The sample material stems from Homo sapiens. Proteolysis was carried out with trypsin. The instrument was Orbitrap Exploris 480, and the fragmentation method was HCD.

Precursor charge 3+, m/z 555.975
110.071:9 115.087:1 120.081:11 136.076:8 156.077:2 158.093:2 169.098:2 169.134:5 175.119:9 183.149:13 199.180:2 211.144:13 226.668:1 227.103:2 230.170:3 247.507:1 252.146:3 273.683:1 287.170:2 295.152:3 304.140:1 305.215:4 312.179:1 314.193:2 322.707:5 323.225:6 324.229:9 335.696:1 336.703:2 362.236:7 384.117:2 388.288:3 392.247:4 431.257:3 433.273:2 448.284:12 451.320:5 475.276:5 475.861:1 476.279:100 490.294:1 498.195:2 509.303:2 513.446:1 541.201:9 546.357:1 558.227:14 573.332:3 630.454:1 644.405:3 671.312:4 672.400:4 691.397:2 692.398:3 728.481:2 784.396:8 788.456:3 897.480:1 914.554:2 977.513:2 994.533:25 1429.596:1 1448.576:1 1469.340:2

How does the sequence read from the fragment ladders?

The precursor at m/z 555.975 with charge 3+ has a neutral mass of 1664.903 Da.

Here is the y series, read from the C-terminus and starting from water plus a proton (19.018):
y1 175.119: +156.101 = R
y2 312.179: +137.060 = H
y4 558.227: +246.048 = possibly C(+45.99) + P, or D + M
y5 671.312: +113.085 = L/I
y6 784.396: +113.084 = L/I
y7 897.480: +113.084 = L/I
y8 994.533: +97.053 = P
Remainder from the last y ion to MH+: 671.38 = an unassigned stretch

b ions in order from the N-terminus, measured from a proton (1.007):
b1 362.236: +361.229 = G with the terminal +304.21
b2 476.279: +114.043 = N
b3 573.332: +97.053 = P
b4 672.400: +99.068 = V

Combined: (+304.21)-GNPVPLLL[gap 246.048]HR. These steps give only the mass of each gap. L = Leu or Ile.

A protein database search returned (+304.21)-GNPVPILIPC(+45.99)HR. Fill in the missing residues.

246.048 Da is PC(+45.99), whose residues add up to 246.050.
Total: 1664.918 Da calculated, 1664.903 Da from the precursor.

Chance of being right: 0.99
What each peak is: Imm-H 110.071, y1-NH3 158.093, y1 175.119, int PI-CO 183.149, int PI 211.144, y2-NH3 295.152, cleaved tag 305.215, y2 312.179, int PIL 324.229, b1 362.236, int PC(+45.99)H 384.117, a2 448.284, b2 476.279, y4-NH3 541.201, y4 558.227, b3 573.332, a4 644.405, y5 671.312, b4 672.400, y6 784.396, y7 897.480, y8-NH3 977.513, y8 994.533